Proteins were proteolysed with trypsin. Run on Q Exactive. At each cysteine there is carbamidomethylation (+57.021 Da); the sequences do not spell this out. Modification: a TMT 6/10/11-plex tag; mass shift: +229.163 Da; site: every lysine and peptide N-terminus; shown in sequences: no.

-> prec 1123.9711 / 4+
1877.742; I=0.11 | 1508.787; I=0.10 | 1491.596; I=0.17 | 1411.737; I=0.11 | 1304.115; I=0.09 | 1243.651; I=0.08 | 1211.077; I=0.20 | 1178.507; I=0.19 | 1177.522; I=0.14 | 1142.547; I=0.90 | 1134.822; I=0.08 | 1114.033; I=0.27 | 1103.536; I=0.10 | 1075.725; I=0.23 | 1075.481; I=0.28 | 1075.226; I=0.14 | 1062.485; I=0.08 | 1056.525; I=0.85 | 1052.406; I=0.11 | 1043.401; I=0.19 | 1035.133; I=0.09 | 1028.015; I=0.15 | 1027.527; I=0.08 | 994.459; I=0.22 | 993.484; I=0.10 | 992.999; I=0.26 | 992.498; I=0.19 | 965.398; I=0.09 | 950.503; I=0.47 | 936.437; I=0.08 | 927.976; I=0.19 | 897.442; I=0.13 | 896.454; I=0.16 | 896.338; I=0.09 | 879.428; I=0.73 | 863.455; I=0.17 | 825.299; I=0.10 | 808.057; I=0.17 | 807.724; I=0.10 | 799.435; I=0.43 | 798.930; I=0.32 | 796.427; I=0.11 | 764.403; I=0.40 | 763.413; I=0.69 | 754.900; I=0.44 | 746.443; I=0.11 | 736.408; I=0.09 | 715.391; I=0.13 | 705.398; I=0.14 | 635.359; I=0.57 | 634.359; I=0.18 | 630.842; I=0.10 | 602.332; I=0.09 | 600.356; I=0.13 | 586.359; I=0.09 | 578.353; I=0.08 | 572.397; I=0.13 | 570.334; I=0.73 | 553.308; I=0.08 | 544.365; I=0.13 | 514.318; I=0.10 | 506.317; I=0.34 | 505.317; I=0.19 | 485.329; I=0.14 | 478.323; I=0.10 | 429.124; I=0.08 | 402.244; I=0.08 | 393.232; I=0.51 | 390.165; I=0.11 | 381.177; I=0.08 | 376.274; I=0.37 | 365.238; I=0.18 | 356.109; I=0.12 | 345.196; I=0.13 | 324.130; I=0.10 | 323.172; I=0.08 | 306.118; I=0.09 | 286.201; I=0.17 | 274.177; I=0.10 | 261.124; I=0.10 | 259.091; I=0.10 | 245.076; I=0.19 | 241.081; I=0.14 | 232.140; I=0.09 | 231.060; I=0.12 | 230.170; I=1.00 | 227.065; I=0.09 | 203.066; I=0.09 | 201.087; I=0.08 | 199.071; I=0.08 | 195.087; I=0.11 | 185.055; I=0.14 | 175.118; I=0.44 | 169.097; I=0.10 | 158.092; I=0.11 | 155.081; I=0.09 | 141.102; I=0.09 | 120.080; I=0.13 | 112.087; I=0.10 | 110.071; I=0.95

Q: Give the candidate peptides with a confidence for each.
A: YLEEDNS(+79.97)DES(+79.97)DAEGEHGDGAEEEAPPAGPRPGPEPAGLGR (99%)

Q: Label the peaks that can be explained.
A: {"110.07": "immonium H", "112.09": "immonium R-NH3", "141.10": "AP-CO internal", "155.08": "GP internal", "158.09": "y(1)-NH3+", "169.10": "AP internal", "175.12": "y(1)+", "195.09": "HG internal", "201.09": "AE internal", "227.07": "ED-H2O internal", "230.17": "whole tag", "232.14": "y(2)+", "241.08": "EE-H2O internal", "245.08": "ED internal", "259.09": "EE internal", "306.12": "GEH-H2O internal", "323.17": "PPAG internal", "324.13": "GEH internal", "365.24": "a(1)+", "381.18": "PGPE internal", "393.23": "b(1)+", "402.24": "y(4)+", "478.32": "a(2)+", "506.32": "b(2)+", "553.31": "y(6)-NH3+", "570.33": "y(6)+", "602.33": "y(12)++", "630.84": "y(13)++", "635.36": "b(3)+", "736.41": "a(4)+", "754.90": "y(16)-NH3++", "763.41": "y(16)++", "764.40": "b(4)+", "796.43": "y(8)+", "798.93": "y(17)++", "799.44": "y(17)++ M+1", "807.72": "y(25)+++", "808.06": "y(25)+++ M+1", "863.46": "y(18)++", "879.43": "b(5)+", "927.98": "y(19)++", "936.44": "y(29)+++", "950.50": "y(10)+", "992.50": "y(20)++", "993.00": "y(20)++ M+1", "1028.02": "y(21)++", "1056.53": "y(22)++", "1062.49": "b(7)-H3PO4+", "1114.03": "y(23)++", "1142.55": "y(24)++", "1177.52": "b(8)-H3PO4+", "1211.08": "y(25)++", "1243.65": "y(13)-NH3+", "1304.12": "y(27)++", "1411.74": "y(15)-NH3+", "1508.79": "y(16)-NH3+"}

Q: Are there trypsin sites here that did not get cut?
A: No missed sites.

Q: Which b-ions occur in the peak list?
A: b1, b2, b3, b4 and b5.

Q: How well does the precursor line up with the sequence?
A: The calculated m/z comes out at 1123.9696, for an error of +1.3 ppm.